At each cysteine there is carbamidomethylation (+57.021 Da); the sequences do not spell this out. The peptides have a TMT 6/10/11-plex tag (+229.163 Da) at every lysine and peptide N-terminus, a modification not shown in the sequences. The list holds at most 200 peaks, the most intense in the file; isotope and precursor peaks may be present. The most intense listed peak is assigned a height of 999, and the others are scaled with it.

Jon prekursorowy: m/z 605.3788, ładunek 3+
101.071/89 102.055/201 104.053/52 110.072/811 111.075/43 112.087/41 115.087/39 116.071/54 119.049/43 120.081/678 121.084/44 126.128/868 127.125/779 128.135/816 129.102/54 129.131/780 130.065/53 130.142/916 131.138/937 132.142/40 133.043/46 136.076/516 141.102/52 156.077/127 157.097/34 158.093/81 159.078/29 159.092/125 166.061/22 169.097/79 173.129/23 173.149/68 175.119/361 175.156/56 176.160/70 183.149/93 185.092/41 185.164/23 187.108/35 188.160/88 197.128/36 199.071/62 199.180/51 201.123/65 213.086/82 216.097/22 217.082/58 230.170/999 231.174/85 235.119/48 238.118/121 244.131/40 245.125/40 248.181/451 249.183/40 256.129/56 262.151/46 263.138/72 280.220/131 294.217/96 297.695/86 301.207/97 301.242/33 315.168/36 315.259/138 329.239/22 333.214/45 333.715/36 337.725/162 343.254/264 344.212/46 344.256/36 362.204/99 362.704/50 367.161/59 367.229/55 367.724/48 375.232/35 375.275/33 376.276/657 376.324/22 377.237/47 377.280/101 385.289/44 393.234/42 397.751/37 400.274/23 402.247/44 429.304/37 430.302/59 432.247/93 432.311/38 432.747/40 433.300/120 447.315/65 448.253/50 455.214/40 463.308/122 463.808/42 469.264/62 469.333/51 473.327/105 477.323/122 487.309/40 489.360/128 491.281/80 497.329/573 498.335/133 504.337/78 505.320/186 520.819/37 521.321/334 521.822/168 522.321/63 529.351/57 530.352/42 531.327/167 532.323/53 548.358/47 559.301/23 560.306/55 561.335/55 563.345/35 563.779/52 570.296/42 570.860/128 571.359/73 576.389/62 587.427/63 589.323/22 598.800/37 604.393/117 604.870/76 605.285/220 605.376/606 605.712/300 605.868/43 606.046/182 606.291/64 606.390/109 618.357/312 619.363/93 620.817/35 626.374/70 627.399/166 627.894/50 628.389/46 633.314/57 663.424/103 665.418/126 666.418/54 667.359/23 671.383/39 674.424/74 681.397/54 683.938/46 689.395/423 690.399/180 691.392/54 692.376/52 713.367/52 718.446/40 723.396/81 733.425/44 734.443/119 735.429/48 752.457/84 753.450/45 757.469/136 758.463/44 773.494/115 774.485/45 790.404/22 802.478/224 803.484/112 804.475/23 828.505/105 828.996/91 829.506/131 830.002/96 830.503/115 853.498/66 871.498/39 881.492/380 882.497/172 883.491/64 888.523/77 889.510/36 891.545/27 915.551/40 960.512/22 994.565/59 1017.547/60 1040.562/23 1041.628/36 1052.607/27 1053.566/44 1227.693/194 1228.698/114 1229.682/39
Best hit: KPIEDVLLSSVR
Chance of being right: 0.90
Precursor mass error: +3.7 ppm
Bond coverage: 8 of 11
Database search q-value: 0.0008
Source protein: Phosducin-like protein 3 (PDCL3, Q9H2J4)
Protein positions: 214-225
Species: Homo sapiens
Order taken from the database: P2-I3, S9-V11
Assignments: y(1) (175.119), y(4) (448.253), y(5) (561.335), y(6) (674.424), y(7) (773.494), y(8) (888.523), y(9) (1017.547), y(11) (1227.693), b(1) (587.427), b(1)^2 (294.217), b(5) (1041.628), b(5)^2 (521.321), b(6)^2 (570.860), b(7)^2 (627.399), b(8)^2 (683.938), y(1)-17 (158.093), y(8)-17 (871.498), b(9)-18^2 (718.446), precursor^3 (605.376), immonium E (102.055), immonium R-17 (112.087), intact tag (230.170), reporter (126.128), reporter (127.125), reporter (128.135), reporter (129.131), reporter (130.142), reporter (131.138), reporter isotope (132.142), intact tag isotope (231.174), b(5)^2 isotope (521.822), b(5)^2 2nd isotope (522.321), b(6)^2 isotope (571.359), precursor^3 isotope (605.712), precursor^3 2nd isotope (606.046), y(11) isotope (1228.698)

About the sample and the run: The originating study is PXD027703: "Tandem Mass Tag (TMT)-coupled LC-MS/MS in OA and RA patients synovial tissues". The sample was sourced from Homo sapiens. The sample: run type: fraction series; material: synovial tissue; mixed groups: rheumatoid arthritis pools and osteoarthritis pools; extract: high pH reversed-phase peptide fraction. enzyme=trypsin. Setup: Q Exactive, HCD.